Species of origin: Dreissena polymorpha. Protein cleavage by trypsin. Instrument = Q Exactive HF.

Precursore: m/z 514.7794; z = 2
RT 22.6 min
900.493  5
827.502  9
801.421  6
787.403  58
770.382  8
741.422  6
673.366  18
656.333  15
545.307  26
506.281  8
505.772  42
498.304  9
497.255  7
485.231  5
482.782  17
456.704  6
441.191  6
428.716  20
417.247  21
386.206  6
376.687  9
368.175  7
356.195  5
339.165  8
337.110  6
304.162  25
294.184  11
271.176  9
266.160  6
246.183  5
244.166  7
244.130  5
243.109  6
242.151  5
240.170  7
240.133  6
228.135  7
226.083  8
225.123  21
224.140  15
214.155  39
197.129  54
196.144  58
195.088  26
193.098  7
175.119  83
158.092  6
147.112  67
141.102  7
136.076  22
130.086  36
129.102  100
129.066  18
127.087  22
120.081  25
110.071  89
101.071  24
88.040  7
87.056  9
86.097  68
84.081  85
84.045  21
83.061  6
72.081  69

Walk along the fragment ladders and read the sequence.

Since the precursor at m/z 514.7794 has charge 2+, its neutral mass is 1027.544 Da.

Reading from the C-terminal end, the y series starts at water plus a proton (19.018):
y1 175.119: +156.101 = R
y2 304.162: +129.043 = E
y3 417.247: +113.085 = L/I
y4 545.307: +128.060 = Q
y5 673.366: +128.059 = Q
y6 787.403: +114.037 = N
y7 900.493: +113.090 = L/I
Gap between the last y ion and the whole peptide (MH+): 128.06 = Q

In the b series, reading runs from the N-terminus and begins at a proton (1.007):
b2 242.151: +241.144 = tentatively L/I + Q, order unknown
b3 356.195: +114.044 = N

The peptide that matches is QLNQQIER, with a calculated mass of 1027.541 Da. The masses do not tell L from I, so that choice is not read from the ladders.

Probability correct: 0.99
Explained peaks:
- 84.045: imm E-H2O
- 86.097: imm L/I
- 87.056: imm N
- 101.071: a1
- 158.092: y1-NH3
- 175.119: y1
- 214.155: a2
- 224.140: b2-H2O
- 225.123: b2-NH3
- 242.151: b2
- 304.162: y2
- 339.165: b3-NH3
- 356.195: b3
- 417.247: y3
- 505.772: precursor-H2O++
- 545.307: y4
- 656.333: y5-NH3
- 673.366: y5
- 770.382: y6-NH3
- 787.403: y6
- 900.493: y7